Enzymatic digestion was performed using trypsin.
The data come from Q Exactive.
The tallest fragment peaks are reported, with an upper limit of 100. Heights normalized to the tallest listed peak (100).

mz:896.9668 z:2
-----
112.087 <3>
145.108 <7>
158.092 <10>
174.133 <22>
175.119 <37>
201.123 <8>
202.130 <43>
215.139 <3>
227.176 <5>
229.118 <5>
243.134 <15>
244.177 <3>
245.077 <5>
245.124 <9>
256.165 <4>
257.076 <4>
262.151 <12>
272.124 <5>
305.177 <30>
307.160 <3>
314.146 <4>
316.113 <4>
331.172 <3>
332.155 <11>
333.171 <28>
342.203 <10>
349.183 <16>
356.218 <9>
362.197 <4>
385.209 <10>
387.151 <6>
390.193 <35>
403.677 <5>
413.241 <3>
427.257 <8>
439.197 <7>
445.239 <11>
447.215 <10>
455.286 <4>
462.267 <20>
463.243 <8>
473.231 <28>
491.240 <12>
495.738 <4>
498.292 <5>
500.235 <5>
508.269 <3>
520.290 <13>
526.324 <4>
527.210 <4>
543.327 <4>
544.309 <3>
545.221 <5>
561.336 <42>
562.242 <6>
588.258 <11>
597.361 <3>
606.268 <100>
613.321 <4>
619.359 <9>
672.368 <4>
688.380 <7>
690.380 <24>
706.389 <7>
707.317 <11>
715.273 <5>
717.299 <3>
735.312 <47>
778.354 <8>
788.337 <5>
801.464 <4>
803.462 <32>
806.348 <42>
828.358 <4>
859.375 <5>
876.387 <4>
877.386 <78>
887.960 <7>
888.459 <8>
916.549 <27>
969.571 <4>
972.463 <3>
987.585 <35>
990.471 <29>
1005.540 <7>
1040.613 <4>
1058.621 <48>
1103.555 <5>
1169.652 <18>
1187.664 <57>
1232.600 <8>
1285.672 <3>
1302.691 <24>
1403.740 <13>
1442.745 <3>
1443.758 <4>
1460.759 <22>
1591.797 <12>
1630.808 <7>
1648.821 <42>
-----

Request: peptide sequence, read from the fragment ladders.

The precursor appears at m/z 896.9668 with charge 2+; its neutral mass is 1791.919 Da.

y series, reading in from the C-terminus, initial value water plus a proton (19.018):
y1 175.119: +156.101 = R
y2 262.151: +87.032 = S
y3 349.183: +87.032 = S
y4 462.267: +113.084 = L/I
y5 561.336: +99.069 = V
y6 690.380: +129.044 = E
y7 803.462: +113.082 = L/I
y8 916.549: +113.087 = L/I
y9 987.585: +71.036 = A
y10 1058.621: +71.036 = A
y11 1187.664: +129.043 = E
y12 1302.691: +115.027 = D
y13 1403.740: +101.049 = T
y14 1460.759: +57.019 = G
y15 1591.797: +131.038 = M
Spacing between the final y ion and MH+: 201.13 = G with the terminal +144.10

b series from the N-terminal end, starting value H+ (1.007):
b1 202.130: +201.123 = G with the terminal +144.10
b2 333.171: +131.041 = M
b3 390.193: +57.022 = G
b4 491.240: +101.047 = T
b5 606.268: +115.028 = D
b6 735.312: +129.044 = E
b7 806.348: +71.036 = A
b8 877.386: +71.038 = A
b9 990.471: +113.085 = L/I
b10 1103.555: +113.084 = L/I
b11 1232.600: +129.045 = E

The spectrum matches [+144.1021]-GMGTDEAAIIEVLSSR, whose calculated mass is 1791.916 Da. Caveat: nothing in these steps tells L from I.

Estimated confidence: near certain, 99%
Ions assigned:
112.087 → immonium R-NH3
145.108 → tag ion
158.092 → y1-NH3
175.119 → y1
201.123 → int(LS)
202.130 → b1
215.139 → int(IE-CO)
227.176 → int(II)
229.118 → int(EV)
243.134 → int(IE)
245.077 → int(DE)
245.124 → y2-NH3
256.165 → int(AAI)
262.151 → y2
272.124 → int(EAA)
305.177 → a2
316.113 → int(DEA)
331.172 → y3-H2O
332.155 → y3-NH3
333.171 → b2
342.203 → int(IEV)
349.183 → y3
356.218 → int(IIE)
362.197 → a3
385.209 → int(EAAI)
387.151 → int(DEAA)
390.193 → b3
427.257 → int(AIIE)
445.239 → y4-NH3
455.286 → int(IIEV)
462.267 → y4
463.243 → a4
473.231 → b4-H2O
491.240 → b4
543.327 → y5-H2O
544.309 → y5-NH3
561.336 → y5
588.258 → b5-H2O
606.268 → b5
672.368 → y6-H2O
690.380 → y6
707.317 → a6
717.299 → b6-H2O
735.312 → b6
778.354 → a7
788.337 → b7-H2O
803.462 → y7
806.348 → b7
859.375 → b8-H2O
877.386 → b8
887.960 → p-H2O^2
888.459 → p-NH3^2
916.549 → y8
969.571 → y9-H2O
972.463 → b9-H2O
987.585 → y9
990.471 → b9
1040.613 → y10-H2O
1058.621 → y10
1103.555 → b10
1169.652 → y11-H2O
1187.664 → y11
1232.600 → b11
1285.672 → y12-NH3
1302.691 → y12
1403.740 → y13
1442.745 → y14-H2O
1443.758 → y14-H2O isotope
1460.759 → y14
1591.797 → y15